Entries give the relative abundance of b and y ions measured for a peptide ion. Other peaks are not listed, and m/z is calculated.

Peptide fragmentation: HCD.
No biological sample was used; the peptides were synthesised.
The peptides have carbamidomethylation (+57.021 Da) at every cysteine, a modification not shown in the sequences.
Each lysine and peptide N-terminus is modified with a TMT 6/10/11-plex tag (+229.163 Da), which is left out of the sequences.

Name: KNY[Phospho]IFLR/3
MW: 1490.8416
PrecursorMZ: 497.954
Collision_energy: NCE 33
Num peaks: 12
175.119 65 y(1)
288.203 12 y(2)
294.218 15 b(1)(2+)
351.239 10 b(2)(2+)
435.271 6 y(3)
472.754 27 b(3)(2+)
529.296 44 b(4)(2+)
548.355 5 y(4)
602.830 100 b(5)(2+)
659.372 57 b(6)(2+)
791.385 3 y(5)
905.428 9 y(6)

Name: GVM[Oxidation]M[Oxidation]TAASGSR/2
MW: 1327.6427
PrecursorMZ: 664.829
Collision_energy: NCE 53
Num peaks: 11
175.119 79 y(1)
239.124 2 y(5)(2+)
262.151 12 y(2)
287.192 94 b(1)
319.172 38 y(3)
386.260 65 b(2)
406.204 17 y(4)
477.242 12 y(5)
533.295 11 b(3)
548.279 100 y(6)
649.326 25 y(7)

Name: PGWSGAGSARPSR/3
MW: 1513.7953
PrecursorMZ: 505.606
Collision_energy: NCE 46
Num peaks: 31
175.119 100 y(1)
180.106 1 y(3)(2+)
258.156 1 y(4)(2+)
262.151 8 y(2)
293.675 4 y(5)(2+)
359.204 90 y(3)
365.701 4 y(7)(2+)
384.244 62 b(2)
401.220 6 y(8)(2+)
429.731 8 y(9)(2+)
473.247 11 y(10)(2+)
566.286 8 y(11)(2+)
570.324 37 b(3)
578.807 3 b(10)(2+)
586.342 3 y(5)
594.797 8 y(12)(2+)
627.333 3 b(11)(2+)
657.356 31 b(4)
670.849 4 b(12)(2+)
673.374 3 y(6)
714.377 63 b(5)
730.395 7 y(7)
785.414 13 b(6)
801.433 3 y(8)
842.436 21 b(7)
858.454 8 y(9)
929.468 27 b(8)
945.486 15 y(10)
1000.505 3 b(9)
1131.565 3 y(11)
1188.587 8 y(12)

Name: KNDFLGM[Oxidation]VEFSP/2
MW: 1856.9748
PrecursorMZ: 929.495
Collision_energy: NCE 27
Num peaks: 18
116.071 3 y(1)
203.103 4 y(2)
350.171 1 y(3)
567.340 1 b(6)(2+)
587.428 2 b(1)
640.857 11 b(7)(2+)
690.391 19 b(8)(2+)
754.913 52 b(9)(2+)
816.498 9 b(3)
828.447 60 b(10)(2+)
871.963 100 b(11)(2+)
963.566 2 b(4)
1042.491 1 y(9)
1076.651 4 b(5)
1133.672 1 b(6)
1280.707 2 b(7)
1379.776 2 b(8)
1508.818 1 b(9)

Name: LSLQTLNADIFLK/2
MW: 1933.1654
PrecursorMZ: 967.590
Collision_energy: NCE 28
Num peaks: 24
343.254 70 b(1)
376.276 100 y(1)
430.286 35 b(2)
489.360 45 y(2)
543.370 52 b(3)
636.428 55 y(3)
671.429 73 b(4)
749.512 97 y(4)
772.477 44 b(5)
864.539 27 y(5)
885.561 51 b(6)
935.576 28 y(6)
999.604 31 b(7)
1049.619 60 y(7)
1070.641 24 b(8)
1162.703 35 y(8)
1185.668 81 b(9)
1263.751 44 y(9)
1298.752 26 b(10)
1391.810 33 y(10)
1445.820 21 b(11)
1504.894 13 y(11)
1558.904 22 b(12)
1591.926 31 y(12)